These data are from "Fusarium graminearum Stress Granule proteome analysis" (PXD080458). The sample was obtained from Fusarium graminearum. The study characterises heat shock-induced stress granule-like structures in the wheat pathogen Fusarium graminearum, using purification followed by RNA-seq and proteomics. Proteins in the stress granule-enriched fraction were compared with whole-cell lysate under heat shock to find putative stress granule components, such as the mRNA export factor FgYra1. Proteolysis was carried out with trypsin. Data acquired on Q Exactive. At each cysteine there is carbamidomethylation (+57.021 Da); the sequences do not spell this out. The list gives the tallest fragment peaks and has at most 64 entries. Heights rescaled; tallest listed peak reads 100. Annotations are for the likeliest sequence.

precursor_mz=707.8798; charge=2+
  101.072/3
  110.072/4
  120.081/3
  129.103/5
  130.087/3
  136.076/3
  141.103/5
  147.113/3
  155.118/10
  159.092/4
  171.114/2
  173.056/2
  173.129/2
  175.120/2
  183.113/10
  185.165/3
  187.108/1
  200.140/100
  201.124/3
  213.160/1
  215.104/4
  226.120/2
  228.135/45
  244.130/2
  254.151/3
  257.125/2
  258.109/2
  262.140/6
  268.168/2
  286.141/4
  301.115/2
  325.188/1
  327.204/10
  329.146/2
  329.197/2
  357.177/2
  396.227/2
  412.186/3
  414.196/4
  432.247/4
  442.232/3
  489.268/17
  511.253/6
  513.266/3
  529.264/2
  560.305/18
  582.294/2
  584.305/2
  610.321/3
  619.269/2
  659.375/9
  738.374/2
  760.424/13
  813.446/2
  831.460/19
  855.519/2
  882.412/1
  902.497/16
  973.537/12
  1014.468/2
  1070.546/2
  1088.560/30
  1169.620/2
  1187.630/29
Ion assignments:
129.10,y1-H2O
130.09,y1-NH3
147.11,y1
171.11,internal VA
173.13,internal TV-CO
183.11,internal TV-H2O
185.17,internal IV-CO
187.11,internal VD-CO
200.14,a2
201.12,internal TV
213.16,internal IV
215.10,internal VD
228.14,b2
244.13,y2-H2O
258.11,internal DAA
262.14,y2
286.14,internal VDA
327.20,b3
329.15,internal DAAA
357.18,internal VDAA
432.25,y4
442.23,b4
489.27,y5
513.27,b5
560.31,y6
584.31,b6
659.38,y7
738.37,b8-H2O
760.42,y8
813.45,y9-H2O
831.46,y9
902.50,y10
973.54,y11
1070.55,y12-H2O
1088.56,y12
1169.62,y13-H2O
1187.63,y13
Proposed peptide: NIVDAAATVAGGLDK
How sure: confident
Molecular formula: C60H103N17O22
Theoretical neutral mass: 1413.7464 Da
Mass error: -0.9 ppm
Matched intensity: 84%
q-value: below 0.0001
Taxon: Gibberella zeae
Precursor neutral mass: 1413.745 Da